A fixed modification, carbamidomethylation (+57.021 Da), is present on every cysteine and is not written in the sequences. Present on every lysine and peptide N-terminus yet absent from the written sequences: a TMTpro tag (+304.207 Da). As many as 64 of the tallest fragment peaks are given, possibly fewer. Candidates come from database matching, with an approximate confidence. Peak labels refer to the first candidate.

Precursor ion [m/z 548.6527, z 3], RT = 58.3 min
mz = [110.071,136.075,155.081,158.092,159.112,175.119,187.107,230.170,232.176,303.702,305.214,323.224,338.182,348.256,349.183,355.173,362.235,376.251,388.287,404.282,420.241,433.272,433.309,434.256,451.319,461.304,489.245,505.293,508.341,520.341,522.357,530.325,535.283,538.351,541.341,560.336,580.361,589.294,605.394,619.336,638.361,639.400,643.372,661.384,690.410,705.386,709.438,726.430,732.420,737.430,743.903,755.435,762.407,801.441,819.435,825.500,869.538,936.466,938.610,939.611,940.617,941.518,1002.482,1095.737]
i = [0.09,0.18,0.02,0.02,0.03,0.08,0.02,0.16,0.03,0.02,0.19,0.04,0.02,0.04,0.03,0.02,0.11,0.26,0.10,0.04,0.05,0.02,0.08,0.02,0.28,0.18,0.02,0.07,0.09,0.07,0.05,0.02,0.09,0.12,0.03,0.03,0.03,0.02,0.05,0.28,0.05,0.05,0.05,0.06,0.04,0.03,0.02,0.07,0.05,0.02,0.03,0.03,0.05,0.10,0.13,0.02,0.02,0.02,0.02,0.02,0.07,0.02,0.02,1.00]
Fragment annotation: 451.319 = y1; 538.351 = y2; 639.400 = y3; 726.430 = y4; 825.500 = y5; 376.251 = b1; 505.293 = b2; 619.336 = b3; 732.420 = b4; 433.309 = y1-H2O; 520.341 = y2-H2O; 801.441 = b5-H2O; 348.256 = a1; 305.214 = intact tag
Putative peptide: AENISVSTSK
Estimated probability: 0.99
Alternative assignments: nothing close
Modifications: only the fixed ones
Monoisotopic mass: 1642.9387 Da
Cleavages seen: 9 of 9
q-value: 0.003
Species: Mus musculus
Neutral mass: 1642.936 Da

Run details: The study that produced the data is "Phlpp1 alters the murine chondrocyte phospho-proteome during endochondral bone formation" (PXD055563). The sample comes from Mus musculus. Recorded for this sample: material: chondrocytes; extract: total protein (unenriched); fraction: 04. Digest: trypsin. The instrument in this experiment was Orbitrap Fusion Lumos.